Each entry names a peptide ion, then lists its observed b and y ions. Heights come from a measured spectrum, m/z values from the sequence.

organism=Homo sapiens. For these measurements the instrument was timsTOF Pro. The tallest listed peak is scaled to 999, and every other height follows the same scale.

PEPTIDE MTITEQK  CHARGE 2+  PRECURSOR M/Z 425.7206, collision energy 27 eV
233.095	514	b2
275.171	664	y2
505.262	872	y4
618.346	716	y5
704.328	266	b6
719.393	999	y6

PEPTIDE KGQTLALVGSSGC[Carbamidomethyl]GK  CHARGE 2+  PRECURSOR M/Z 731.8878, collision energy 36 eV
314.182	760	b3
508.218	675	y5
528.314	452	b5
652.272	487	y7
751.340	632	y8
811.504	341	b8
868.525	658	b9
935.461	546	y10
1042.589	845	b11
1149.593	999	y12

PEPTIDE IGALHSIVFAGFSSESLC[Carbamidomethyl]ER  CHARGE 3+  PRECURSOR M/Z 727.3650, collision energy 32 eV
304.162	426	y2
464.192	798	y3
492.293	372	b5
505.295	465	b10^2
533.806	514	b11^2
557.745	612	y9^2
577.276	500	y4
579.325	176	b6
607.340	426	b12^2
650.856	455	b13^2
664.308	749	y5
692.409	509	b7
694.372	935	b14^2
791.477	328	b8
793.351	328	y6
802.409	480	b16^2
880.383	999	y7
938.546	328	b9
938.967	749	b18^2
967.415	514	y8
1009.583	392	b10
1066.604	230	b11
1171.505	358	y10
1213.673	196	b12

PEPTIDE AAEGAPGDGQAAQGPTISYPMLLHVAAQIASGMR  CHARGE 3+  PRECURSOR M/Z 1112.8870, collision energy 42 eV
400.183	611	b5
554.257	472	b7
669.284	453	b8
762.393	398	y7
833.430	620	y8
904.467	407	y9
922.979	712	y17^2
925.401	712	b11
996.438	92	b12
1003.535	444	y10
1107.082	712	y21^2
1124.497	537	b13
1171.111	759	y22^2
1206.630	999	y23^2
1217.097	601	b25^2
1242.149	768	y24^2
1334.688	546	y26^2
1469.239	870	y29^2
1492.703	731	b17

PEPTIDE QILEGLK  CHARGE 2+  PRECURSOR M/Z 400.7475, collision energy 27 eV
242.150	611	b2
317.218	777	y3
355.234	672	b3
446.261	654	y4
484.277	660	b4
541.298	419	b5
559.345	999	y5

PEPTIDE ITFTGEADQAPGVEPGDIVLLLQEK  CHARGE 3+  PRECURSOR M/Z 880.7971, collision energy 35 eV
463.255	645	b4
517.298	621	y4
612.864	913	y11^2
630.382	590	y5
649.319	999	b6
743.466	944	y6
803.956	991	y15^2
835.383	834	b8
839.475	802	y16^2
842.535	212	y7
955.619	464	y8
963.442	79	b9
1034.479	79	b10
1127.667	637	y10
1131.532	181	b11
1188.553	559	b12
1224.720	802	y11
1287.622	496	b13
1353.762	409	y12
1416.664	275	b14

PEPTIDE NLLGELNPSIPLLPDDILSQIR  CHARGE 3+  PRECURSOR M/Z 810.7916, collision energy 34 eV
503.294	794	y4
527.282	940	b5
528.788	911	y9^2
616.378	568	y5
640.366	559	b6
690.398	735	y12^2
729.462	490	y6
754.409	902	b7
844.489	529	y7
938.494	774	b9
959.516	568	y8
1051.578	568	b10
1056.568	999	y9
1169.652	510	y10
1261.715	362	b12
1282.737	588	y11
1379.789	696	y12